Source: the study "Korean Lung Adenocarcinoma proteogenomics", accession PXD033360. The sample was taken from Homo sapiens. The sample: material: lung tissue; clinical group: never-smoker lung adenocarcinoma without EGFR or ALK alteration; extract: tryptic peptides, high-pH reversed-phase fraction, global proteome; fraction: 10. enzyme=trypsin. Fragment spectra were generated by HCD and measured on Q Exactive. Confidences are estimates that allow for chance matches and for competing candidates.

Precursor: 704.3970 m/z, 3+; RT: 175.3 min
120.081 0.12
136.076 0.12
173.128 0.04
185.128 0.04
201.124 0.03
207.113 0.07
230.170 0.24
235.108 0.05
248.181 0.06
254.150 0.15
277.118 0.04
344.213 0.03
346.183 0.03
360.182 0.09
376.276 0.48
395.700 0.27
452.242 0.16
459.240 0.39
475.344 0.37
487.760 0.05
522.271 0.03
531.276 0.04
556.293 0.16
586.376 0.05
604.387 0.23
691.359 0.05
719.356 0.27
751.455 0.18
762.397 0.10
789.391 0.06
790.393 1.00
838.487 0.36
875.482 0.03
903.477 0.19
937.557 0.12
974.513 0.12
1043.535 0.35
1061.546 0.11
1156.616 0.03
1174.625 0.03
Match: [TMT6plex]-NDPYALASLVSFEVK[TMT6plex]
How sure: 0.99
Elemental formula: C92[13C]8H157N19[15N]2O28
Precursor mass error: -1.2 ppm
Cleavages seen: 14 of 14
Source protein: Integrin alpha-8 (ITGA8, P53708)
Observed mass: 2110.169 Da
Ion assignments:
120.081,immonium F
136.076,immonium Y
173.128,SL-CO internal
185.128,AL internal
201.124,SL internal
207.113,YA-CO internal
230.170,intact tag
235.108,YA internal
277.118,FE internal
344.213,b1
376.276,y1
459.240,b2
475.344,y2
556.293,b3
586.376,y3-H2O
604.387,y3
691.359,a4
719.356,b4
751.455,y4
762.397,a5
790.393,b5
838.487,y5
875.482,y14-H2O++
903.477,b6
937.557,y6
974.513,b7
1043.535,b8-H2O
1061.546,b8
1156.616,b9-H2O
1174.625,b9